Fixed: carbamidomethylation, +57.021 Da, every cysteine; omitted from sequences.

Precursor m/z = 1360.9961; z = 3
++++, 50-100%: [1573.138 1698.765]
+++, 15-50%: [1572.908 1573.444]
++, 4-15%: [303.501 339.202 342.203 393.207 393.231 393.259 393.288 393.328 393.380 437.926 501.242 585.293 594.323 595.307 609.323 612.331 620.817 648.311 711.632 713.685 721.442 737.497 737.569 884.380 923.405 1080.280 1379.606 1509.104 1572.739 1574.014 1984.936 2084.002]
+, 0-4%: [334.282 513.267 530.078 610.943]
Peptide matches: {"GNVLEVLETGDILQECQVVSAKPSQYNFQWFGPDGR": "60%"}
Marked peaks: 1698.77 -> y14, 1984.94 -> y17, 2084.00 -> y18, 612.33 -> b6, 342.20 -> int. VLE, 501.24 -> y5, 648.31 -> y6, 594.32 -> b6-H2O, 595.31 -> b6-NH3, 513.27 -> b5

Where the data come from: Organism(s): Schistosoma mansoni. The peptides result from digestion with trypsin.